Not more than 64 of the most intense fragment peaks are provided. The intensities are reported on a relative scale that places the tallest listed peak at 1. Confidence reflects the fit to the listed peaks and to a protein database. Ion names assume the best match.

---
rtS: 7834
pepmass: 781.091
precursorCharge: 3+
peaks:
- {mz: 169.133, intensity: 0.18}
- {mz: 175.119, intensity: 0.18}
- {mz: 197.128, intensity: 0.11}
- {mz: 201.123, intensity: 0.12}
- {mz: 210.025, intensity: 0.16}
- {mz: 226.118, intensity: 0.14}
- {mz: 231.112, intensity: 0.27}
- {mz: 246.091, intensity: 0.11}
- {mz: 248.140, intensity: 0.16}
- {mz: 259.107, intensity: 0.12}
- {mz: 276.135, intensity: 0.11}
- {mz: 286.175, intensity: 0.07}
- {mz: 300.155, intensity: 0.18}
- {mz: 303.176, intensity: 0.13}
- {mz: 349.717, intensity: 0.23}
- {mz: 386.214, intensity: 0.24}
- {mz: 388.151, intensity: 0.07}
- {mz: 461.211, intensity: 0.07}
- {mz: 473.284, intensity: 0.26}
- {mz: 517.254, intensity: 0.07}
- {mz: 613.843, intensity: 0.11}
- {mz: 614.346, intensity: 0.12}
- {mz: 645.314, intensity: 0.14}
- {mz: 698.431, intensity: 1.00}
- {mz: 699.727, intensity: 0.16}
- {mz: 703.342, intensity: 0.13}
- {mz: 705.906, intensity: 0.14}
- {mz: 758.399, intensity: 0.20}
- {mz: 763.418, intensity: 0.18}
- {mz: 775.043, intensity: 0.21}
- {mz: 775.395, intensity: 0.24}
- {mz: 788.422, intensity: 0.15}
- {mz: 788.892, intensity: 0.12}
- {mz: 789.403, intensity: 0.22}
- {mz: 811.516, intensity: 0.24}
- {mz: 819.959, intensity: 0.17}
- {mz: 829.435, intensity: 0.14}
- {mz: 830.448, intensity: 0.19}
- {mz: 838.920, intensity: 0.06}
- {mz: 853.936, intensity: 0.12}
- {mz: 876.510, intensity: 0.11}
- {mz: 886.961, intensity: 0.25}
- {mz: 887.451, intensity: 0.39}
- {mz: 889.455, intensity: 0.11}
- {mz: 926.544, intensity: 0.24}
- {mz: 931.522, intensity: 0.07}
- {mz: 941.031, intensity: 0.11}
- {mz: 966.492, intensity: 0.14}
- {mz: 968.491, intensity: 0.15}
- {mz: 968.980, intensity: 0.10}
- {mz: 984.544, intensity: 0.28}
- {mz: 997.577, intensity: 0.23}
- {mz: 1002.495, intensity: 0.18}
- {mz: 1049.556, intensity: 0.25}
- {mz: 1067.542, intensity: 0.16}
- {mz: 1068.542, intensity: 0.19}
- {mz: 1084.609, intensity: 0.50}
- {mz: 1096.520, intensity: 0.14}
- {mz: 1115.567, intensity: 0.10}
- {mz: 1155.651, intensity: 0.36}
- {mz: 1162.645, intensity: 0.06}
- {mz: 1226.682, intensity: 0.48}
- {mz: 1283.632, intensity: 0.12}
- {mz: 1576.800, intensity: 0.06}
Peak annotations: y1 +R (175.12), y3 +AG (303.18), y5 +AV (473.28), y7 +PK (698.43), y7^2+ (349.72), y8 +I (811.52), y9 +D (926.54), y10 +A (997.58), y11 +S (1084.61), y12 +A (1155.65), y13 +A (1226.68), y13^2+ (613.84), y15^2+ +AI (705.91), y16^2+ +D (763.42), y17^2+ +I (819.96), y18^2+ +L (876.51), y19^2+ +E (941.03), y20^2+ +S (984.54), b2 +MN (246.09), b4 +KS (461.21), b4^2+ (231.11), b6 +EL (703.34), b9 +IDA (1002.50), b10 +I (1115.57), internal IDA (300.16), y13^2+ isotope (614.35)
Putative peptide: MNKSELIDAIAASADIPKAVAGR
Confidence: near certain
Other candidates: none
Mods: none
Formula: C100H173N29O33S
Monoisotopic mass: 2340.2471 Da
Bonds covered: 18 of 22
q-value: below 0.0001
Protein: DNA-binding protein HU-beta (hupB, P05384)
Measured neutral mass: 2340.251 Da
Residues whose order the peaks leave open: M1-N2, P17-K18, A19-V20, A21-G22
Likely interfering peptide: QFEYPVFFDVTHALQMPGGR [z=3] - b2 (276.14), y4 (386.21), y5 (517.25), y6 (645.31), y7 (758.40), y8 (829.44), y9 (966.49), y10 (1067.54)

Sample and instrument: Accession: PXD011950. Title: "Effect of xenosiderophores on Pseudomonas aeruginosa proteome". The specimen is from Pseudomonas aeruginosa PAO1. Sample conditions: strain: PAO1; material: cell lysate; medium: iron-starvation medium. The digest was prepared with trypsin. The instrument was Q Exactive.